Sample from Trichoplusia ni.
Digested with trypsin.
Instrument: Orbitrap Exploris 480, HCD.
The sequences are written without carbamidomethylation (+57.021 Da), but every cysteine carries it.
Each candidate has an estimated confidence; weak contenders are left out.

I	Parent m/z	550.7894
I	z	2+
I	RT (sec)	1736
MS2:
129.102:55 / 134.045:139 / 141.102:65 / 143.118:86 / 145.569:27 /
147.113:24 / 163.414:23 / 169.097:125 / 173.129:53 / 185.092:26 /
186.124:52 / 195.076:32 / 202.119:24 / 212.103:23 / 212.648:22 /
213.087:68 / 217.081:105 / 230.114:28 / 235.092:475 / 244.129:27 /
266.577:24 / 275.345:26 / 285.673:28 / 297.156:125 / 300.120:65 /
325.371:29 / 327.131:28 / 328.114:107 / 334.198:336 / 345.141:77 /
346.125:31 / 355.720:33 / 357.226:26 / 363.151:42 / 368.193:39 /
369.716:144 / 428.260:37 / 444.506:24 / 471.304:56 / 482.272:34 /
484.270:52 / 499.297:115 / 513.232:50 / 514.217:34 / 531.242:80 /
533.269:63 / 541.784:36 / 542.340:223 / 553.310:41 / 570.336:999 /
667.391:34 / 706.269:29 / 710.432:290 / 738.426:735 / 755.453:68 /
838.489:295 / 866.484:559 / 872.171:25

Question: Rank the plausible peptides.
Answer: SLRAAAPAQTD
Posterior probability: 0.99
Also possible: none in contention

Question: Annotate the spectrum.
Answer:
  134.05 y1 +D
  235.09 y2 +T
  363.15 y3 +Q
  531.24 y5 +PA
  357.23 b3 +SLR
  428.26 b4 +A
  499.30 b5 +A
  570.34 b6 +A
  285.67 b6^2
  667.39 b7 +P
  334.20 b7^2
  738.43 b8 +A
  369.72 b8^2
  866.48 b9 +Q
  484.27 b10^2 +T
  217.08 y2-H2O
  345.14 y3-H2O
  346.13 y3-NH3
  513.23 y5-H2O
  514.22 y5-NH3
  482.27 b5-NH3
  553.31 b6-NH3
  173.13 a2
  471.30 a5
  542.34 a6
  710.43 a8
  838.49 a9
  541.78 precursor-H2O^2
  141.10 int. AP-CO
  169.10 int. AP
  202.12 int. QT-CO
  212.10 int. QT-H2O
  230.11 int. QT
  297.16 int. PAQ
  368.19 int. APAQ

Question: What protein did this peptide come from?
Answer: Conserved oligomeric Golgi complex subunit 7 (LOC113492313, A0A7E5VBA7), residues 662 to 672.

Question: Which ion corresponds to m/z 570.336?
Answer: The peak at m/z 570.336 is b6: the first 6 residues (SLRAAA), charge 1+.

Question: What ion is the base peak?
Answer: For m/z 570.336, the assignment is b6: the first 6 residues (SLRAAA), charge 1+.